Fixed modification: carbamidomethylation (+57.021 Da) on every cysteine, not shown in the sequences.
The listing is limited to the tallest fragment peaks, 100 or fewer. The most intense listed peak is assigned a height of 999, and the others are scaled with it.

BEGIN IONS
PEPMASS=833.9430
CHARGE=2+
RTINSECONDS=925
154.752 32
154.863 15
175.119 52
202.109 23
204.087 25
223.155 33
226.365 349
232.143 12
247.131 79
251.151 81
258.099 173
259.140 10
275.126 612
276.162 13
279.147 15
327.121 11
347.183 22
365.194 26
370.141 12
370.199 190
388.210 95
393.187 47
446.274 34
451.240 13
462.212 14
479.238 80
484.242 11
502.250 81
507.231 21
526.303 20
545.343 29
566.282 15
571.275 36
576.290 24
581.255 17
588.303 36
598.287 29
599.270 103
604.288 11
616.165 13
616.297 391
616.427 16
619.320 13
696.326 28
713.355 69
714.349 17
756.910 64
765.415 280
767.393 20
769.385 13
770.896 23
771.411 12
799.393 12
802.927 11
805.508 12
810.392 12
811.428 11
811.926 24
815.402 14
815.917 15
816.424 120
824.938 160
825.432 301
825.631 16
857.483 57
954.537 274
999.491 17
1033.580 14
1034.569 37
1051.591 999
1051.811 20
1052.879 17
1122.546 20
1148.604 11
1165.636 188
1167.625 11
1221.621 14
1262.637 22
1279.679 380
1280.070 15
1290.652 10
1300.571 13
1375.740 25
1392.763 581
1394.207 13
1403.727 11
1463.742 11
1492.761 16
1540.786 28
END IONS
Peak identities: [(175.12, "y1"), (446.27, "y4"), (545.34, "y5"), (857.48, "y8"), (954.54, "y9"), (1051.59, "y10"), (526.30, "y10^2"), (1165.64, "y11"), (1279.68, "y12"), (1392.76, "y13"), (765.42, "y14^2"), (275.13, "b2"), (388.21, "b3"), (502.25, "b4"), (616.30, "b5"), (713.36, "b6"), (810.39, "b7"), (1122.55, "b10"), (1221.62, "b11"), (1492.76, "b14"), (259.14, "y2-NH3"), (1033.58, "y10-H2O"), (1034.57, "y10-NH3"), (1148.60, "y11-NH3"), (1262.64, "y12-NH3"), (1375.74, "y13-NH3"), (756.91, "y14-NH3^2"), (370.20, "b3-H2O"), (484.24, "b4-H2O"), (598.29, "b5-H2O"), (599.27, "b5-NH3"), (696.33, "b6-NH3"), (247.13, "a2"), (588.30, "a5"), (824.94, "parent-H2O^2"), (825.43, "parent-NH3^2"), (223.16, "HL-CO internal"), (251.15, "HL internal"), (365.19, "HLN internal"), (479.24, "HLNN internal")]
Call: HHLNNPPPSQVGLTR (0.99)
Mods: none
Formula: C72H115N25O21
Error: +0.9 ppm
Intensity explained: 80%
Backbone bonds with an ion: 10 of 14
Protein: Insulin receptor substrate 1 (IRS1, P35568)
Residues: 287-301

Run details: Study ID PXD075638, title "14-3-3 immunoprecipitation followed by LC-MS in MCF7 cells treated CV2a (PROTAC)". Species sampled: Homo sapiens. Enzyme: trypsin. Spectra were acquired by HCD fragmentation; the instrument was Orbitrap Exploris 480.